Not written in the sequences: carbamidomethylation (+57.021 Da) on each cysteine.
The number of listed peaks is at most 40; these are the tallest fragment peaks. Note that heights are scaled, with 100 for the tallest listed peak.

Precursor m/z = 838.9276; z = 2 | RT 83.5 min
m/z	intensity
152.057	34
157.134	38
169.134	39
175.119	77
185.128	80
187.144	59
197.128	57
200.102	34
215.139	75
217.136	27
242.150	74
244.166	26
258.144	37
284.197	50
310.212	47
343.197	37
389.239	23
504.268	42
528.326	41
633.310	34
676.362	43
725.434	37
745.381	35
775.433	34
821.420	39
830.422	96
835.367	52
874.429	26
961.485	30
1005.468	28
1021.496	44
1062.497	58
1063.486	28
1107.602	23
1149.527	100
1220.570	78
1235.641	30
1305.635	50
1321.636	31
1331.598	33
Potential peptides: {"ITIQASGGLSDEDIEK picked at isotope +1": "90%"}
Modifications: none; Calculated mass: 1674.8312 Da; Precursor neutral mass: 1675.841 Da (M+1 peak); Order taken from the database: I1-T2, I3-Q4, G8-L9, S10-D11, I14-K16
Fragment assignments: 389.239 = y3 +IEK; 504.268 = y4 +D; 633.310 = y5 +E; 835.367 = y7 +SD; 1005.468 = y9 +GL; 1062.497 = y10 +G; 1149.527 = y11 +S; 1220.570 = y12 +A; 215.139 = b2 +IT; 258.144 = y2-H2O; 1331.598 = y13-NH3; 197.128 = b2-H2O; 310.212 = b3-H2O; 187.144 = a2; 343.197 = internal TIQ

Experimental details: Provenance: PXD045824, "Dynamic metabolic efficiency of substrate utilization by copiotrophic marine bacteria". Species listed for the study: Alteromonas macleodii and Ruegeria pomeroyi DSS-3. Sample details: strain: DSS-3; material: cells; medium: glucose + acetate. Proteins were subjected to digestion with trypsin. Data were collected on Orbitrap Fusion.